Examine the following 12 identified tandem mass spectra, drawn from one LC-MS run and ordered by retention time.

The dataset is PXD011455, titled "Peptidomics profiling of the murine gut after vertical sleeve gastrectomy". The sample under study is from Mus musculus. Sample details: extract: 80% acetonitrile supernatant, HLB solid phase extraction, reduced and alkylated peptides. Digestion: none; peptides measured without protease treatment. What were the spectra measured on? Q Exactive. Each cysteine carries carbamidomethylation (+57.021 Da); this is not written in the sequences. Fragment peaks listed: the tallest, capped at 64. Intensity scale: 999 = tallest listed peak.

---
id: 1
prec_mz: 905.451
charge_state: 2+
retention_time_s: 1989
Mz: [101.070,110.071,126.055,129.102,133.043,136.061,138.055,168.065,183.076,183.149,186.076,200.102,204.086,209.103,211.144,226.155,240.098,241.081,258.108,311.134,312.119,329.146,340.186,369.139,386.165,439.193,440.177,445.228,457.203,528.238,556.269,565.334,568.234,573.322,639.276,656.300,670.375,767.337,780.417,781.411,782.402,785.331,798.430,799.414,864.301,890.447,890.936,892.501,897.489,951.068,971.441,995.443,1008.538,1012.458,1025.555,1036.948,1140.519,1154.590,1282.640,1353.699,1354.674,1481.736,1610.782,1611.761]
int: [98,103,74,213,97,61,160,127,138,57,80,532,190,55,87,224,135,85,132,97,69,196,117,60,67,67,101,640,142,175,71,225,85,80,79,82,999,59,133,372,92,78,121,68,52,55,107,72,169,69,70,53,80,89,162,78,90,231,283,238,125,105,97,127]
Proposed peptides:
#1 AQEQAQEQVQPKPLES (firm)
Share of listed intensity explained: 74% | Cleavages seen: 11 of 15
Labelled peaks:
670.375	y6
445.228	y4
200.102	b2
781.411	y7-NH3
1282.640	y11
1353.699	y12
1154.590	y10
565.334	internal-PKPLE
226.155	internal-PK
329.146	b3
528.238	b5
897.489	y8
1025.555	y9
457.203	b4
183.076	b2-NH3
240.098	internal-QE-H2O
780.417	y7-H2O
258.108	internal-QE
798.430	y7
340.186	internal-PLE
1481.736	y13
440.177	b4-NH3
101.070	Q immonium
1610.782	y14
311.134	b3-H2O
1140.519	b10
1012.458	b9
211.144	internal-PL
656.300	b6
573.322	y5
1008.538	y9-NH3
639.276	b6-NH3
785.331	b7
312.119	b3-NH3
386.165	internal-QEQ
439.193	b4-H2O
767.337	b7-H2O
183.149	internal-PL-CO
995.443	b9-NH3

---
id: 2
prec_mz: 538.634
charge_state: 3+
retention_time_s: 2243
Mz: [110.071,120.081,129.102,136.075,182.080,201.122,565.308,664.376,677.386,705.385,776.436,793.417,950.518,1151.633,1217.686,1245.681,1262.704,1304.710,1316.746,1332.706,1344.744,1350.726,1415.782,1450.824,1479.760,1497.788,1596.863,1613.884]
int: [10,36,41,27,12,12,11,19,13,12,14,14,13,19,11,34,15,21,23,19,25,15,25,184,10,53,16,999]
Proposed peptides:
#1 VFRRYVEVGRVAY (good)
Share of listed intensity explained: 77% | Cleavages seen: 5 of 12
Labelled peaks:
1613.884	prec
1497.788	y12-NH3
120.081	F immonium
1245.681	b10-NH3
136.075	Y immonium
1415.782	b12-NH3
1344.744	b11-NH3
664.376	y6
1350.726	y11-NH3
1262.704	b10
793.417	y7
950.518	b7
705.385	b5-NH3
182.080	y1
565.308	y5

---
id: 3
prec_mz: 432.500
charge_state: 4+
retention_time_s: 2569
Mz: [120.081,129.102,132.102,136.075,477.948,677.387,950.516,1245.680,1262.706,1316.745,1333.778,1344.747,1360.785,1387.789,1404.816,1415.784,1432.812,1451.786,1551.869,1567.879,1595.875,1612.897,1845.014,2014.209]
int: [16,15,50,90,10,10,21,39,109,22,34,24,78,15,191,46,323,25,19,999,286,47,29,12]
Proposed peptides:
#1 VFRRYVEVGRVAYI (good)
Share of listed intensity explained: 87% | Cleavages seen: 4 of 13
Labelled peaks:
1567.879	a13
1432.812	b12
1595.875	b13
1404.816	a12
1262.706	b10
136.075	Y immonium
132.102	y1
1415.784	b12-NH3
1245.680	b10-NH3
1344.747	b11-NH3
950.516	b7
120.081	F immonium

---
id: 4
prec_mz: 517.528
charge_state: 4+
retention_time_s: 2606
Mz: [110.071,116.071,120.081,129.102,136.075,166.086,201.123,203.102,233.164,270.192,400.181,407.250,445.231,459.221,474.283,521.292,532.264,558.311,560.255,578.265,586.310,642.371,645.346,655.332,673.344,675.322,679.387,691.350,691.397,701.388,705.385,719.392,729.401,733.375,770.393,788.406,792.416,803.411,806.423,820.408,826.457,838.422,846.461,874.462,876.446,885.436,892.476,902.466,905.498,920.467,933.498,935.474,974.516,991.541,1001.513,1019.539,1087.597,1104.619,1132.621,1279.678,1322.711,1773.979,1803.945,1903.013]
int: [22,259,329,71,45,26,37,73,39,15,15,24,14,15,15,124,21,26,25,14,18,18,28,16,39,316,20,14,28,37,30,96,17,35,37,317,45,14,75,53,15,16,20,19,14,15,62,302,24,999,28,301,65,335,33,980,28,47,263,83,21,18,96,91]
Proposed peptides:
#1 IRHNPTSNVLFLGRVCSP (firm)
Share of listed intensity explained: 77% | Cleavages seen: 12 of 17
Labelled peaks:
920.467	b8
1019.539	b9
991.541	a9
120.081	F immonium
788.406	y7
675.322	y6
935.474	y8
1132.621	b10
116.071	y1
521.292	b4
719.392	b6
1279.678	b11
806.423	b7
203.102	y2
892.476	a8
1104.619	a10
770.393	y7-H2O
701.388	b6-H2O
691.397	a6
407.250	b3
110.071	H immonium
400.181	internal-NPTS
474.283	internal-FLGR
270.192	b2

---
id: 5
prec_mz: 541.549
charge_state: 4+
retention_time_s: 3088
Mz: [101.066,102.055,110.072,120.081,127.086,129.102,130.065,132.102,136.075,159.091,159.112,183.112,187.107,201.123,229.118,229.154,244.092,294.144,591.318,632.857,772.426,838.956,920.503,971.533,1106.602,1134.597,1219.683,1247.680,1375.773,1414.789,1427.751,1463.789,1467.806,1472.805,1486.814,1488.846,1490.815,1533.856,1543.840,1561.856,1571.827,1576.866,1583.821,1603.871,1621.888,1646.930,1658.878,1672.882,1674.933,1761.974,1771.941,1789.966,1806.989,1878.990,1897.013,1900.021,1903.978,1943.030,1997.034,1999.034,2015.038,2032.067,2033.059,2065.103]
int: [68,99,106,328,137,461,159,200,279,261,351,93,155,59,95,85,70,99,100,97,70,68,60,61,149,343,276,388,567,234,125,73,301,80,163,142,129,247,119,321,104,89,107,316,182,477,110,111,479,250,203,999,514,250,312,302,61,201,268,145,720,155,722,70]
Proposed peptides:
#1 SVGIRTRNSYIKWLDQNL (firm)
Share of listed intensity explained: 49% | Cleavages seen: 9 of 17
Labelled peaks:
1789.966	b15
2015.038	b17-NH3
1375.773	b12
1674.933	b14
1247.680	b11
159.112	a2
1134.597	b10
1561.856	b13
1900.021	b16-H2O
136.075	Y immonium
1219.683	a11
159.091	W immonium
1761.974	a15
1533.856	a13
1771.941	b15-H2O
132.102	y1
2032.067	b17
187.107	b2
1106.602	a10
1543.840	b13-H2O
229.118	y2-NH3
244.092	internal-DQ
772.426	b13-H2O++
971.533	b9

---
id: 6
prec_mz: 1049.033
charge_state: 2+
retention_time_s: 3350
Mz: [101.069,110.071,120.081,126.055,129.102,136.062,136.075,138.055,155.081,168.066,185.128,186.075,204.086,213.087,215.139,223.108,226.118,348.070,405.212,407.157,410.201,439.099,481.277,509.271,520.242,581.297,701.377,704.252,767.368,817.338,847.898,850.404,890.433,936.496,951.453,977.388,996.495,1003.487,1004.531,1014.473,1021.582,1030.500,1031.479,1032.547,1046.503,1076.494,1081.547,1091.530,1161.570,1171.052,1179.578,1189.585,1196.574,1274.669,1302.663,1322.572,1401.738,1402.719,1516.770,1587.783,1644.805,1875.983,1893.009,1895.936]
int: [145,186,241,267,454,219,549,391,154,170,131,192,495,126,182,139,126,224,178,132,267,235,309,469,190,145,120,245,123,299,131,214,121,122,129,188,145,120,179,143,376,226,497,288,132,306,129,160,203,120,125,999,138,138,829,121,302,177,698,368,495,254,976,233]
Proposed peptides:
#1 LSDRSASTSGGGILVDAGYLAS (good)
Share of listed intensity explained: 32% | Cleavages seen: 8 of 21
Labelled peaks:
1189.585	b13
1302.663	b14
1516.770	b16
136.075	Y immonium
1644.805	b18
1587.783	b17
1076.494	b12
1401.738	b15
405.212	internal-AGYL
996.495	b21++
581.297	y6
1274.669	a14
407.157	internal-DAGY
701.377	b15++

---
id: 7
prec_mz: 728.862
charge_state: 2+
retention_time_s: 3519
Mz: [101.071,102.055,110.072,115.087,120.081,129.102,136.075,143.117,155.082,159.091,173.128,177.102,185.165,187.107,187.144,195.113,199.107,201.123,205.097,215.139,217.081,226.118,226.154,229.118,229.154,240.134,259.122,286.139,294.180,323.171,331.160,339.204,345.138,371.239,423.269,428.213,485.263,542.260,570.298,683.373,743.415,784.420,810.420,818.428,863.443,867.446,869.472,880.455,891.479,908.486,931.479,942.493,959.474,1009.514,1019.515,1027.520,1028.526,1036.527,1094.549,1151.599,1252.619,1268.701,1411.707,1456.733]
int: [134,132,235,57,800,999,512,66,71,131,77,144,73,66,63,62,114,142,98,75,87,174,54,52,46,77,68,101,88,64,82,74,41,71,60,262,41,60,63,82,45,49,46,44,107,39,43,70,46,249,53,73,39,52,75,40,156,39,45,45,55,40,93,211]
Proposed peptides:
#1 GFTDQPQLFEKF (firm)
Share of listed intensity explained: 26% | Cleavages seen: 4 of 11
Labelled peaks:
120.081	F immonium
908.486	y7
177.102	a2
101.071	Q immonium
102.055	E immonium
205.097	b2
294.180	y2
683.373	y5
1019.515	y8-NH3
339.204	internal-PQL
1252.619	y10
345.138	internal-TDQ

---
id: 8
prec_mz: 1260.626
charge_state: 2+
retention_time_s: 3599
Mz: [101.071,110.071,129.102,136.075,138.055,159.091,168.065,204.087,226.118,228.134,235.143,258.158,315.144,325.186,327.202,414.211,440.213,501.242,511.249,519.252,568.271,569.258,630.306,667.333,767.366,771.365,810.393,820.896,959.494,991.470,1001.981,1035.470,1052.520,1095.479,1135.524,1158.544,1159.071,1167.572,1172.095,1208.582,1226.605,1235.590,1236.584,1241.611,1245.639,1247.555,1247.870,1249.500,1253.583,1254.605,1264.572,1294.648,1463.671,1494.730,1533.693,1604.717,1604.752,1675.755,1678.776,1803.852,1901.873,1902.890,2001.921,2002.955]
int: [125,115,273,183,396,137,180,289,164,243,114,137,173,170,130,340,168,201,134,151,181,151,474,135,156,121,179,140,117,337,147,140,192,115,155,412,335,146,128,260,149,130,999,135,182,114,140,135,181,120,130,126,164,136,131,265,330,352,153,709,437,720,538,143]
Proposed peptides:
#1 YVSNEELRGSTPEAAAQVVQWVS (good)
Share of listed intensity explained: 44% | Cleavages seen: 11 of 22
Labelled peaks:
1236.584	b11
1902.890	b18
1803.852	b17
1158.544	b21++
1675.755	b16
414.211	internal-VQW
991.470	b8
1604.752	b15
1208.582	a11
501.242	y4-H2O
136.075	Y immonium
568.271	internal-PEAAAQ
440.213	internal-PEAAA
767.366	b14++
1135.524	b10
519.252	y4
159.091	W immonium
667.333	b12++
1533.693	b14
327.202	internal-QVV
101.071	Q immonium
235.143	a2

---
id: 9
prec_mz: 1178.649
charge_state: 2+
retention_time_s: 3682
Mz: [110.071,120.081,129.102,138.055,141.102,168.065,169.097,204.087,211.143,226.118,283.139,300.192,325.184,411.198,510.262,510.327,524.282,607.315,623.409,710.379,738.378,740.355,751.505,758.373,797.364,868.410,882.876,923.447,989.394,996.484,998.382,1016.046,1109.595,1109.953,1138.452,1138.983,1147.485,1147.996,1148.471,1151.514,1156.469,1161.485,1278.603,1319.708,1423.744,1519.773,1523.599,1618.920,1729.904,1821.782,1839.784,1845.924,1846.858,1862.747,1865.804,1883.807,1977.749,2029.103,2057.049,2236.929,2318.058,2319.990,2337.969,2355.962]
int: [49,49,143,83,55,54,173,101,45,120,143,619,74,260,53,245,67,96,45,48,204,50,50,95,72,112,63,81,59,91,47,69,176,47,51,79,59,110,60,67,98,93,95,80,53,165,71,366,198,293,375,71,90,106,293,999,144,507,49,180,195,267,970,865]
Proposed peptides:
#1 VDLPGQQPVSEQAQQKLPLPAL (good)
Share of listed intensity explained: 19% | Cleavages seen: 6 of 21
Labelled peaks:
300.192	y3
2029.103	y19
1618.920	y15
510.327	y5
738.378	b7
751.505	y7
710.379	a7
623.409	y6

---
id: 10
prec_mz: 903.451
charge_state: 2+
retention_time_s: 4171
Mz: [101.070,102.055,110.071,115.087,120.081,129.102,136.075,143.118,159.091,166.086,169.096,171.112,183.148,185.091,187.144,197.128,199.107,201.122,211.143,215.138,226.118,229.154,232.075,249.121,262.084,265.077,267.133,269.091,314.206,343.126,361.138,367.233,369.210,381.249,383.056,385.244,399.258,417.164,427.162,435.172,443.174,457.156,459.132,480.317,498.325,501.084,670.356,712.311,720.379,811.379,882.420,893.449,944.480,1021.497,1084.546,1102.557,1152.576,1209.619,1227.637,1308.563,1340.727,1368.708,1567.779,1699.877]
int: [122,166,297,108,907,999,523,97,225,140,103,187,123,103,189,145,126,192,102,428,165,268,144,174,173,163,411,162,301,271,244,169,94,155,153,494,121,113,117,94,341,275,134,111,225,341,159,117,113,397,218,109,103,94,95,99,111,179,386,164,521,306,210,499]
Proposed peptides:
#1 TLVALPTEDPTAVACTF (firm)
Share of listed intensity explained: 34% | Cleavages seen: 8 of 16
Labelled peaks:
120.081	F immonium
385.244	b4
215.138	b2
267.133	y2
443.174	internal-PTED
314.206	b3
498.325	b5
187.144	a2
1209.619	b12
249.121	y2-H2O
367.233	b4-H2O
102.055	E immonium
1308.563	y12
381.249	internal-VALP
197.128	b2-H2O
166.086	y1
427.162	y3
480.317	b5-H2O
369.210	internal-PTAV

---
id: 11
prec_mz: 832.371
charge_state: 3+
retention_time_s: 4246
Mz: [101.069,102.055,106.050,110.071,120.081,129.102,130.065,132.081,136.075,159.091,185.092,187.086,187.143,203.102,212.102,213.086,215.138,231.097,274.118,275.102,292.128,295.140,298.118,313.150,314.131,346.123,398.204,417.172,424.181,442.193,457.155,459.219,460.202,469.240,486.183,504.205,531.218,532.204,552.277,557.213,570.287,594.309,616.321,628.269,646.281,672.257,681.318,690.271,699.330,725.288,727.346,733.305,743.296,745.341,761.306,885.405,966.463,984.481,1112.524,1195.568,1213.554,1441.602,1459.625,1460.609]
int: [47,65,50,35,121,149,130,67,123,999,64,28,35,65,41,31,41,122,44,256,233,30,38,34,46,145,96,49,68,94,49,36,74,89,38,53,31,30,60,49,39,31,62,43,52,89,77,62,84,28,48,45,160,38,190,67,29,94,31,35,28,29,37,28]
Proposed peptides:
#1 TEDWSAAPTAQATEWVGATTEWS (good)
Share of listed intensity explained: 52% | Cleavages seen: 8 of 22
Labelled peaks:
159.091	W immonium
292.128	y2
761.306	b7
743.296	b7-H2O
346.123	b3
231.097	b2
398.204	internal-PTAQ
469.240	internal-PTAQA
672.257	b6-H2O
102.055	E immonium
203.102	a2
690.271	b6
504.205	y4-H2O
106.050	y1
417.172	internal-TEW
733.305	y7-H2O
274.118	y2-H2O
570.287	internal-PTAQAT
1459.625	b14
213.086	b2-H2O
532.204	b4
1441.602	b14-H2O

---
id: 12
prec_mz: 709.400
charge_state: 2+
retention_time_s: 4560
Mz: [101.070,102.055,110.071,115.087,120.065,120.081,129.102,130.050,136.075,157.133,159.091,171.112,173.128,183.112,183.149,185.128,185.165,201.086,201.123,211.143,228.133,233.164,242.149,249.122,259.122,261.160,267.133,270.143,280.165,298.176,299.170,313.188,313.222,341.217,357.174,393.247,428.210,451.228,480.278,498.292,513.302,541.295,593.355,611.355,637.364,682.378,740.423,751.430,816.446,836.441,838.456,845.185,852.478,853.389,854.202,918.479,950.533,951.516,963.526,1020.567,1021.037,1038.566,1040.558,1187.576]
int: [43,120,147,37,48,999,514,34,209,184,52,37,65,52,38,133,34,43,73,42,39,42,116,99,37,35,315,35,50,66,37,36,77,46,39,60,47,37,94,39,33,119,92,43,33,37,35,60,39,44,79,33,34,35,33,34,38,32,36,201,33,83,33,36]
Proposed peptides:
#1 AIGVAEPLSISIFT (firm)
Share of listed intensity explained: 61% | Cleavages seen: 9 of 13
Labelled peaks:
120.081	F immonium
267.133	y2
1020.567	b11-H2O
157.133	a2
185.128	b2
102.055	y1-H2O
541.295	b6
242.149	b3
249.122	y2-H2O
1038.566	b11
838.456	b9
313.222	a4
201.123	internal-LS
298.176	internal-PLS
173.128	internal-LS-CO
751.430	b8
183.112	internal-LS-H2O
280.165	internal-PLS-H2O
120.065	y1
341.217	b4
201.086	internal-AE
233.164	internal-IF-CO
211.143	internal-PL
498.292	internal-PLSIS
357.174	internal-GVAE
228.133	internal-GVA
183.149	internal-PL-CO
171.112	internal-IG
261.160	internal-IF
513.302	a6